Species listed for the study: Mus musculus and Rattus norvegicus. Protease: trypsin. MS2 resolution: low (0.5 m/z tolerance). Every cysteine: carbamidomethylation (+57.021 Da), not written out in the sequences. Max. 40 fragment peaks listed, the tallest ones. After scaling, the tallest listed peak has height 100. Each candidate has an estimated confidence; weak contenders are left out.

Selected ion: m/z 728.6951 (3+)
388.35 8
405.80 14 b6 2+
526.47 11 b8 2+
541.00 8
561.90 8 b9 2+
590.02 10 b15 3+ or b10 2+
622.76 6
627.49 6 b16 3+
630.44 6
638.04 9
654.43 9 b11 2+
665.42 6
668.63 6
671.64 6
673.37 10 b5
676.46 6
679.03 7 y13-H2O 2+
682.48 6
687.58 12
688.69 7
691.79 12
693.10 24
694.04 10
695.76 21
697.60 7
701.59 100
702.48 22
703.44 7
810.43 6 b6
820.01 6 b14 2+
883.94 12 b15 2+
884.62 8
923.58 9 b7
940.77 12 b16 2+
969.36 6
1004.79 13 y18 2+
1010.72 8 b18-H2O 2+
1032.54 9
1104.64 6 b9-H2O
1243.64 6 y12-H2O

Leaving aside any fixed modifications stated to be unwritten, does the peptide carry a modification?
Yes, report formylation on the N-terminus and oxidation on M1.

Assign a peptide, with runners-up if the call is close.
(fo)-M(ox)REIVHIQAGQCGNQIGTK
Est. probability: 0.85
Alternative assignments: none close

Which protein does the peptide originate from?
Tubulin beta-6 chain (Tubb6, Q922F4, Mus musculus), residues 1 to 19; the same sequence is also encoded elsewhere (other genes: 1).

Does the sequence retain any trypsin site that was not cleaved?
It contains 1, located after R2.

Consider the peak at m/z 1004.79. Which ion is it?
It is y18 2+ at m/z 1004.79: the last 18 residues (REIVHIQAGQCGNQIGTK), charge 2+.